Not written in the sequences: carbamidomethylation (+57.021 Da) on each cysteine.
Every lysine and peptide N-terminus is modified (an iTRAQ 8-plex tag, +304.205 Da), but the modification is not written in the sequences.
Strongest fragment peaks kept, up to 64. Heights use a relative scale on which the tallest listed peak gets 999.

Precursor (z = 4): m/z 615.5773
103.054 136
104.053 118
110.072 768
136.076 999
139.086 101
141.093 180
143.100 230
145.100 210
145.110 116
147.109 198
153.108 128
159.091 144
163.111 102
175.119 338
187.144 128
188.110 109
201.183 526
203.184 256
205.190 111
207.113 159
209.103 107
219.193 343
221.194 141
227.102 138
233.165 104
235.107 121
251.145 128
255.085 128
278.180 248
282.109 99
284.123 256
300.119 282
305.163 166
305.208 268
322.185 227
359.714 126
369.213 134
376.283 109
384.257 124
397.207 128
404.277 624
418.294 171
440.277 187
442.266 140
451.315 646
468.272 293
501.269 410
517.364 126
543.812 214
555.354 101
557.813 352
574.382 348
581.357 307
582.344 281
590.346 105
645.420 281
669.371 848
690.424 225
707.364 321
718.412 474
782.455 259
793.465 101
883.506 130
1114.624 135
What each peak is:
  175.119 y(1)
  322.185 y(2)
  582.344 y(4)
  669.371 y(5)
  782.455 y(6)
  883.506 y(7)
  468.272 b(1)
  581.357 b(2)
  718.412 b(3)
  359.714 b(3)++
  501.269 b(6)++
  1114.624 b(7)
  557.813 b(7)++
  707.364 b(10)++
  305.163 y(2)-NH3
  440.277 a(1)
  690.424 a(3)
  207.113 internal SF-CO
  227.102 internal PE
  235.107 internal SF
  282.109 internal PSD-H2O
  284.123 internal PEG
  300.119 internal PSD
  397.207 internal PEGL
  110.072 immonium H
  136.076 immonium Y
Sequences that fit:
1. YLHPEGLPSDYTISFLFR (99%)
Modified residues: only the fixed ones
Chemical formula: C110[13C]7H171N26[15N]O31
Precursor error: -1.6 ppm
Explained intensity: 52%
Source protein: Collagen alpha-1(XIV) chain (COL14A1, Q05707)
Neutral mass: 2458.280 Da

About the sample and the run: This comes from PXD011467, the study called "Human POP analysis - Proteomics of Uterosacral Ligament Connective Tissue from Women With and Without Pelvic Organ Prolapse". Biological source: Homo sapiens. Tissue ground in liquid nitrogen, extracted in SDS/DTT/Tris buffer at 95 °C with sonication, tryptic digestion, iTRAQ labelling, LC-MS/MS on a Q Exactive. Sample details: material: uterosacral ligament connective tissue. Enzyme used for proteolysis: trypsin. The experiment used Q Exactive as its mass spectrometer.